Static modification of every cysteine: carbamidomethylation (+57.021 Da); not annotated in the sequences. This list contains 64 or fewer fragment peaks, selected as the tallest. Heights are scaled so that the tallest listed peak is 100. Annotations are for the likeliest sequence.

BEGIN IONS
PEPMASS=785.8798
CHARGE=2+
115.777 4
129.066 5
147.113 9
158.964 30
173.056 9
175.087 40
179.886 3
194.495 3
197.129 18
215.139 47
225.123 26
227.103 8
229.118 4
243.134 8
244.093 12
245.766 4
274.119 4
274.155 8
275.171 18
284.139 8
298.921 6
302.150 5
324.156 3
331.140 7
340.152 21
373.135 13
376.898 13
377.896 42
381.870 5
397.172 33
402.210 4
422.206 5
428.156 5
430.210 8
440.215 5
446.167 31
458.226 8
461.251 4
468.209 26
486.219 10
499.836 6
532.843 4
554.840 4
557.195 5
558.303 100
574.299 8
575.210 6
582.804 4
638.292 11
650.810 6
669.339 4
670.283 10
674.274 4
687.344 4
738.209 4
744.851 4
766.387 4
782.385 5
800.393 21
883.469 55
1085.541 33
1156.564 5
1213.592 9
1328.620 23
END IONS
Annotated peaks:
129.066,GA internal
147.113,y_1
173.056,DG internal
197.129,VP internal
215.139,a_2
225.123,b_2-H2O
227.103,PE internal
229.118,ID internal
243.134,b_2
244.093,DGA internal
274.119,AW[Oxidation] internal
274.155,W[Oxidation]V-CO internal
275.171,y_3
284.139,PW internal
302.150,W[Oxidation]V internal
324.156,PEP internal
331.140,GAW[Oxidation] internal
340.152,b_3-H2O
397.172,b_4-H2O
430.210,GAW[Oxidation]V internal
446.167,DGAW[Oxidation] internal
458.226,a_5
461.251,y_4
468.209,b_5-H2O
486.219,b_5
558.303,y_5
638.292,PEPWGA internal
669.339,y_6-H2O
670.283,b_6-H2O
687.344,y_6
766.387,y_7-H2O
883.469,y_8
1085.541,y_9
1213.592,y_11
1328.620,y_12
Sequence: EIDGAW[Oxidation]VPEPWGAK, medium, 75%

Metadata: Sample origin: Nitrososphaera viennensis EN76. Sample details: strain: EN76; material: membrane fraction; medium: freshwater medium with ammonium chloride and pyruvate; setting: continuous bioreactor culture; extract: n-dodecyl-beta-D-maltoside solubilised membrane proteins, gel bands. Proteins were digested with trypsin. MS/MS acquired on Q Exactive HF. Fragment peaks have been charge-reduced to 1+ wherever their charge could be determined.